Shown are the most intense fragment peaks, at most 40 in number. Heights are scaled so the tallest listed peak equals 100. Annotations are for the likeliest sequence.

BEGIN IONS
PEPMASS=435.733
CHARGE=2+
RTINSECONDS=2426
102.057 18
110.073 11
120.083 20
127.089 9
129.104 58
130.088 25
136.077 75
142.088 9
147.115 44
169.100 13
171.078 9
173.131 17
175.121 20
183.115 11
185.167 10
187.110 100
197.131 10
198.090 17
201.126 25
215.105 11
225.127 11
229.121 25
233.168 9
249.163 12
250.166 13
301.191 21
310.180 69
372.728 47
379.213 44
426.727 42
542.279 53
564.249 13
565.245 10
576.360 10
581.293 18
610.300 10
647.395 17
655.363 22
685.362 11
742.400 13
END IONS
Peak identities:
120.083,imm F
136.077,imm Y
175.121,y1
198.090,b2-H2O
301.191,a3
379.213,y3
426.727,precursor-H2O++
542.279,y4
655.363,y5
742.400,y6
Potential peptides:
1. QSIYGFR, probability 0.99
PTMs: none
Molecular formula: C40H59N11O11
Monoisotopic mass: 869.4396 Da
Matched intensity: 33%
Bond coverage: 5 of 6
Precursor neutral mass: 869.451 Da
Stretches of unproven order: G5-F6

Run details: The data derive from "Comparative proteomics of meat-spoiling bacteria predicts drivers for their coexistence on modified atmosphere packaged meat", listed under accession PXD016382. Experimental condition: material: bacterial cells; medium: meat simulation medium; time: exponential growth phase. Proteolysis was carried out with trypsin. Fragmentation by HCD; spectra measured on Q Exactive HF-X.